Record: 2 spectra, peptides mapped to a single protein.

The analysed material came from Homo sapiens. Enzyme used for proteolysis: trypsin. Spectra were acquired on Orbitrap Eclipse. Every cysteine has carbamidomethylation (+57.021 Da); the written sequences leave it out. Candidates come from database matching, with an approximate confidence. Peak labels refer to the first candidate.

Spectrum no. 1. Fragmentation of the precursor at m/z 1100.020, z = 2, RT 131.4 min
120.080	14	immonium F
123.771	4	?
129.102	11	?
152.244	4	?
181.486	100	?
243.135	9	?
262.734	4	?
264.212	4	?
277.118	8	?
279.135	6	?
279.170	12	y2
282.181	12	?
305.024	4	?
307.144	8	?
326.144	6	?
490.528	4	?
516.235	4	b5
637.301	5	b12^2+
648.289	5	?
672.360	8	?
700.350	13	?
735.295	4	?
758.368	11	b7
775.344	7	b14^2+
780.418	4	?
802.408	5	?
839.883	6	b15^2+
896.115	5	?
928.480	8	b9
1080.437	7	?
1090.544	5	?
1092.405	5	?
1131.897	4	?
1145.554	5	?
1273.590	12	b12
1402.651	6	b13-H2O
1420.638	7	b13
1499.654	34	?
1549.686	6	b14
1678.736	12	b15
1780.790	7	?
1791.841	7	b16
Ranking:
1) SNEGKLEGLTDEFEELEFL (confident)

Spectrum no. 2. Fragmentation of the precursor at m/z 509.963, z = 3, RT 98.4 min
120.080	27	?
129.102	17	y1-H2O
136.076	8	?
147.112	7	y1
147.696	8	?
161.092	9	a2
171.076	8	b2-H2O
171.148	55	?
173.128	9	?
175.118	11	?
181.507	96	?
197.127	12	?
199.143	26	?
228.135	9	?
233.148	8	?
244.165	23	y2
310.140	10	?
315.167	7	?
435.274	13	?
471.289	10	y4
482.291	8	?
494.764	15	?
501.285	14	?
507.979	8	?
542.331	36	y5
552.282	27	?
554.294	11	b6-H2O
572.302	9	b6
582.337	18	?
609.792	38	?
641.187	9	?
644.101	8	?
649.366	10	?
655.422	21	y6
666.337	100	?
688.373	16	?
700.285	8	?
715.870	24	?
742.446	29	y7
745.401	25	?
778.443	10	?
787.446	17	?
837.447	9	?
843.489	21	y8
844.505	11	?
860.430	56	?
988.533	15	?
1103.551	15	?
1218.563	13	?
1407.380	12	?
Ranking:
1) STINVGLTSIANLPK (confident)

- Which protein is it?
  Acidic leucine-rich nuclear phosphoprotein 32 family member A (ANP32A, P39687).

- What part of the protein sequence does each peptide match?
  SNEGKLEGLTDEFEELEFL (29-47), STINVGLTSIANLPK (48-62).

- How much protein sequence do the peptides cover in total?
  Residues covered: 34; residues in the protein: 249; coverage: 14%.